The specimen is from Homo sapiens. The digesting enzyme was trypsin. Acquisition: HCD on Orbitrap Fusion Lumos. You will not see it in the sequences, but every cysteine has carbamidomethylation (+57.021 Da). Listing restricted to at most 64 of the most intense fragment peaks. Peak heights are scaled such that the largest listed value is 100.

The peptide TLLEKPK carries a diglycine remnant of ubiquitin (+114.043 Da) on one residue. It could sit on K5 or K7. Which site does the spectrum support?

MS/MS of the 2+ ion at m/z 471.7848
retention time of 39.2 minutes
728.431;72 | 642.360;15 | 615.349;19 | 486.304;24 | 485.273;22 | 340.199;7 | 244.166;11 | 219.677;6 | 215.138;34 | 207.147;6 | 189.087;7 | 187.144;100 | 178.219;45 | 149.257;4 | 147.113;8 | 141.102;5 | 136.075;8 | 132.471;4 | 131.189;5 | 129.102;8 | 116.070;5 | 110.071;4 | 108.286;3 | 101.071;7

Localized to K5: TLLEK[GG]PK. y1 at 147.113 and y2 at 244.166 will fit K5 but will not fit K7.

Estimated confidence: 0.99
Peak identities: y1-18 = 129.10, y1 = 147.11, a2 = 187.14, b2 = 215.14, y2 = 244.17, int K[GG]P = 340.20, int LEK[GG] = 485.27, y3 = 486.30, y4 = 615.35, y5 = 728.43